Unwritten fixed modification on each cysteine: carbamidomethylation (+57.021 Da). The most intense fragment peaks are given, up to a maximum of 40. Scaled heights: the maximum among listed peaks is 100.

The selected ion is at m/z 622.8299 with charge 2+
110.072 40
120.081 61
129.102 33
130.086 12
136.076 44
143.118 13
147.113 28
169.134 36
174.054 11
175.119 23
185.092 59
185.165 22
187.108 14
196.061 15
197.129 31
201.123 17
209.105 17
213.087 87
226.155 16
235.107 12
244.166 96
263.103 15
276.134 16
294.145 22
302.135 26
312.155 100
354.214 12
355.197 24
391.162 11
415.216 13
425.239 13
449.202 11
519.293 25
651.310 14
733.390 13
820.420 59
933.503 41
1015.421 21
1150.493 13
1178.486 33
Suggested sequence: DPVLSVDFQPK - 0.99
Molecular formula: C57H89N13O18
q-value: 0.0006
Fragment assignments:
mz,ion
120.08,F immonium
129.10,y1-H2O+
130.09,y1-NH3+
147.11,y1+
169.13,internal PV-CO
185.09,a2+
187.11,internal SV
197.13,internal PV
201.12,internal LS
213.09,b2+
226.16,y2-H2O+
235.11,internal DF-CO
244.17,y2+
263.10,internal DF
276.13,internal FQ
294.15,b3-H2O+
302.14,internal SVD
312.16,b3+
354.21,y3-H2O+
355.20,y3-NH3+
391.16,internal DFQ
415.22,internal LSVD
425.24,b4+
449.20,internal SVDF
519.29,y4+
733.39,y6+
820.42,y7+
933.50,y8+

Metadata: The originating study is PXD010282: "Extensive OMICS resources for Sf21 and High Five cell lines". Organisms in this study: Spodoptera frugiperda and Trichoplusia ni. Conditions of this sample: strain: Sf21; material: cells; extract: tryptic peptides, high pH reversed-phase prefractionated; method: MaxQuant Andromeda peak list, HCD FTMS. Cleaved with trypsin. The software merged each recognised isotope cluster into one peak at charge 1.